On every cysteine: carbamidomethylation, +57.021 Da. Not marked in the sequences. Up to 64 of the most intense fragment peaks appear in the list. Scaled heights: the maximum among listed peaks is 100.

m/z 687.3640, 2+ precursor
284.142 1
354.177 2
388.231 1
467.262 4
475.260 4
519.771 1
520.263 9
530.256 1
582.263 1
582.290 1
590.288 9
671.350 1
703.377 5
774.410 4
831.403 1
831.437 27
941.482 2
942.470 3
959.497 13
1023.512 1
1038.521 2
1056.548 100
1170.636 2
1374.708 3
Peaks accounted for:
- y3 +VNR, 388.231
- y4 +S, 475.260
- y5 +D, 590.288
- y6 +I, 703.377
- y7 +A, 774.410
- y8 +G, 831.437
- y9 +Q, 959.497
- y10 +P, 1056.548
- b7, 671.350
- y9-H2O, 941.482
- y9-NH3, 942.470
- y10-H2O, 1038.521
- y10-H2O(2+), 519.771
- y10-NH3(2+), 520.263
- int. PQGA, 354.177
- int. PQGAI, 467.262
- int. PQGAID, 582.290
Best match: FGIPQGAIDSVNR - secure, 99%
Modified residues: none
Molecular formula: C60H96N18O19
Monoisotopic mass: 1372.7099 Da
Error: +2.6 ppm
Explained intensity: 95%
Cleavages seen: 8 of 12
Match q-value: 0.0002
Order taken from the database: F1-I3, V11-R13

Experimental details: Proteins were digested with trypsin. Which instrument? timsTOF Pro.